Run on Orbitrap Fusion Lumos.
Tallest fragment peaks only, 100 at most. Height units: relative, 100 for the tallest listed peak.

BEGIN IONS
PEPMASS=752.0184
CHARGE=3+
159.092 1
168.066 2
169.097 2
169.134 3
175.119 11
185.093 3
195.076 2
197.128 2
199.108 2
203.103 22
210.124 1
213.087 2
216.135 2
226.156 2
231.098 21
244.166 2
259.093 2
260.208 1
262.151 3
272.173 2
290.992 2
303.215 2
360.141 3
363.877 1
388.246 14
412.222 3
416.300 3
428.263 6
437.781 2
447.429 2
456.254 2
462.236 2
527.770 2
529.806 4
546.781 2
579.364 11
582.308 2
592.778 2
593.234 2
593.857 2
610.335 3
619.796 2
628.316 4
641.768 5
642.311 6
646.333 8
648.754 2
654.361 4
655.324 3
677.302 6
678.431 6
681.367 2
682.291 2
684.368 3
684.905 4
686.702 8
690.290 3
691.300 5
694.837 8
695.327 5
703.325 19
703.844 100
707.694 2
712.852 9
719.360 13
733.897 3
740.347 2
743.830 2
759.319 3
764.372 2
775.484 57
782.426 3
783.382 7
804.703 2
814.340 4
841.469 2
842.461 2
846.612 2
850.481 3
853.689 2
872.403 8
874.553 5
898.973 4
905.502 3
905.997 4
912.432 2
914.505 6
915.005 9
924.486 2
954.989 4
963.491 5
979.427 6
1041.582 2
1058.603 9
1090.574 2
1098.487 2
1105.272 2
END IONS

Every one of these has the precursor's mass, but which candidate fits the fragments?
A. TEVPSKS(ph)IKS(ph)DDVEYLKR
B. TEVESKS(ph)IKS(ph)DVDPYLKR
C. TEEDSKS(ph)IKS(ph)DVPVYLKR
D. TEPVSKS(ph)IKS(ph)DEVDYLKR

C

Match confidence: 95%
Annotation: y1 (175.119), y2 (303.215), y3 (416.300), y4 (579.364), y5 (678.431), y6 (775.484), y6²⁺ (388.246), y7 (874.553), y7²⁺ (437.781), b2 (231.098), b3 (360.141), b6 (690.290), y9-H3PO4 (1058.603), y9-H3PO4²⁺ (529.806), y10-H3PO4²⁺ (593.857), y12-H3PO4²⁺ (733.897), y15-H3PO4²⁺ (898.973), y16-H3PO4²⁺ (963.491), b2-H2O (213.087), b7-H3PO4 (759.319), b8-H3PO4 (872.403), b11-H3PO4²⁺ (641.768), b12-H3PO4²⁺ (691.300), a2 (203.103), precursor-H3PO4³⁺ (719.360), internal VP-CO (169.134), internal VP (197.128), internal SK (216.135), internal EE (259.093)